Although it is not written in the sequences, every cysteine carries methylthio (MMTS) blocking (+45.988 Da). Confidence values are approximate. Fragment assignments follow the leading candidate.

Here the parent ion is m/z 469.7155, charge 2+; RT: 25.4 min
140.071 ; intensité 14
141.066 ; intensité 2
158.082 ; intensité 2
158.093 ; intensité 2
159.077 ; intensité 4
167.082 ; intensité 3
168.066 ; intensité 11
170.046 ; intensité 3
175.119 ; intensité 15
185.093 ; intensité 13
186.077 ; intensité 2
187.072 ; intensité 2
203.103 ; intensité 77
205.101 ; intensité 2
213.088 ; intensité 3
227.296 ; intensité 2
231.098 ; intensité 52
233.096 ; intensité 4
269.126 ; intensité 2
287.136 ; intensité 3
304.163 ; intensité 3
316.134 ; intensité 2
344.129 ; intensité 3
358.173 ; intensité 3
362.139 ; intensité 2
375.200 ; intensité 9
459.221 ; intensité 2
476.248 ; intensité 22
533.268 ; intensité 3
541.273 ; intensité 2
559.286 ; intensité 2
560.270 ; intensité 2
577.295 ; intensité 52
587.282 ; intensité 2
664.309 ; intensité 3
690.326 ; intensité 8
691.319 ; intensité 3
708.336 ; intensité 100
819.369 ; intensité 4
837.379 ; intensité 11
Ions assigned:
175.119 → y1 +R
304.163 → y2 +E
375.200 → y3 +A
476.248 → y4 +T
577.295 → y5 +T
708.336 → y6 +M
837.379 → y7 +E
231.098 → b2 +TE
362.139 → b3 +M
158.093 → y1-NH3
287.136 → y2-NH3
358.173 → y3-NH3
459.221 → y4-NH3
559.286 → y5-H2O
560.270 → y5-NH3
690.326 → y6-H2O
819.369 → y7-H2O
213.088 → b2-H2O
344.129 → b3-H2O
203.103 → a2
205.101 → internal-MT-CO
233.096 → internal-MT
Peptide matches:
1. TEMTTAER: 99%
Mods: none
Elemental formula: C36H63N11O16S
Precursor error: -1.1 ppm
Share of listed intensity explained: 84%
Bond coverage: 7 of 7
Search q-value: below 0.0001
Measured neutral mass: 937.416 Da
Order not fixed by the main ion series: none

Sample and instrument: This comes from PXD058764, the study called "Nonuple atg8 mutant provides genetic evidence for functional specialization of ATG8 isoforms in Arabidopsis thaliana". Species of origin: Arabidopsis thaliana. Conditions of this sample: strain: Col-0; material: seedlings, 7-day-old; extract: streptavidin pull-down of biotinylated proteins, on-bead trypsin digest. Digestion protease: trypsin. How were the spectra acquired? On Orbitrap Exploris 480, using HCD.